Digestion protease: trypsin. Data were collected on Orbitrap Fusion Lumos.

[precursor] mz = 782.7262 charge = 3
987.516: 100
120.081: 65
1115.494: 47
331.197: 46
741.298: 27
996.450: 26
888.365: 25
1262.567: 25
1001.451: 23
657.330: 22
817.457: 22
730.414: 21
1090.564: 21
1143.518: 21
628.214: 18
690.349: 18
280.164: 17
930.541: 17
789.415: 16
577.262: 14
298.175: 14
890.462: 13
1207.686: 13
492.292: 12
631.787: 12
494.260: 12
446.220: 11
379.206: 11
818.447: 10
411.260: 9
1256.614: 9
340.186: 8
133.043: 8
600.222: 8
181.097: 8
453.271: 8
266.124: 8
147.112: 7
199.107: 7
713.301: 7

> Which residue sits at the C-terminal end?
The residue is lysine (K).

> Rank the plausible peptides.
#1 HQILTC[Carbamidomethyl]QDFLC[Carbamidomethyl]LSPLELMK (confidence 0.99)

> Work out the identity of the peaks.
120.08 F immonium; 133.04 C(cam) immonium; 147.11 y1; 266.12 b2; 280.16 internal LSP-18; 298.18 internal LSP; 340.19 internal PLE; 379.21 b3; 411.26 internal LSPL; 453.27 internal PLEL; 492.29 b4; 730.41 y6; 817.46 y7; 930.54 y8; 996.45 b8; 1090.56 y9; 1143.52 b9; 1256.61 b10

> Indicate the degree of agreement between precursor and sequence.
Taking 782.7267 as the calculated m/z, the error equals -0.6 ppm.